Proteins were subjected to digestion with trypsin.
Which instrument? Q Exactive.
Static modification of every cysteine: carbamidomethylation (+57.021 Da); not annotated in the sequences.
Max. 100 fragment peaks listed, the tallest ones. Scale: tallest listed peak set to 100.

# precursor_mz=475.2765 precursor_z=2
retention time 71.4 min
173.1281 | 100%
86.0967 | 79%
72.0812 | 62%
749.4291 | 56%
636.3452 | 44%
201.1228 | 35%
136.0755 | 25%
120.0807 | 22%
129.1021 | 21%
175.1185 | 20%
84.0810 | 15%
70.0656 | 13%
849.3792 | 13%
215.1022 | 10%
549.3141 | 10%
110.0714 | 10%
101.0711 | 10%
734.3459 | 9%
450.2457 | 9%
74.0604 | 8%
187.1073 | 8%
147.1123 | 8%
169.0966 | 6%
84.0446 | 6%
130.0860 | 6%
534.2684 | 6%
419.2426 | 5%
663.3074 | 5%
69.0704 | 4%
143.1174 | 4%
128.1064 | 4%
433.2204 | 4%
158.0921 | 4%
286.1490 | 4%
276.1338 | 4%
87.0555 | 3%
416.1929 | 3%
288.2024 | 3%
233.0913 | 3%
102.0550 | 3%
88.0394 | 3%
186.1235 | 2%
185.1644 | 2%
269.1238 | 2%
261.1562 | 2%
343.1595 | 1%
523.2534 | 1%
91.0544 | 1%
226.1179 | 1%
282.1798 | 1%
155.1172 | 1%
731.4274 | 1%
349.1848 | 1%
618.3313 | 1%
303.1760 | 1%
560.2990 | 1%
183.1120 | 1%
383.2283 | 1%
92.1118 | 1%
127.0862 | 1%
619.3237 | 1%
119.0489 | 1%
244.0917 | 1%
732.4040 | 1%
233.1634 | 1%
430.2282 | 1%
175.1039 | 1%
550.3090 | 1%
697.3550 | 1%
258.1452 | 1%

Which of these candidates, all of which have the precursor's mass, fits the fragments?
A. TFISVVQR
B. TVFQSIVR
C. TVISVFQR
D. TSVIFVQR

Choose C, TVISVFQR.

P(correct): 99%
Fragment annotation: {"173.1281": "a2", "86.0967": "imm(L/I)", "72.0812": "imm(V)", "749.4291": "y6", "636.3452": "y5", "201.1228": "b2", "120.0807": "imm(F)", "175.1185": "y1", "549.3141": "y4", "101.0711": "imm(Q)", "450.2457": "y3", "74.0604": "a1", "187.1073": "internal SV", "169.0966": "internal SV-H2O", "84.0446": "imm(Q-NH3)", "433.2204": "y3-NH3", "158.0921": "y1-NH3", "286.1490": "y2-NH3", "276.1338": "internal FQ", "618.3313": "y5-H2O", "303.1760": "y2", "183.1120": "b2-H2O", "383.2283": "b4-H2O", "619.3237": "y5-NH3", "732.4040": "y6-NH3"}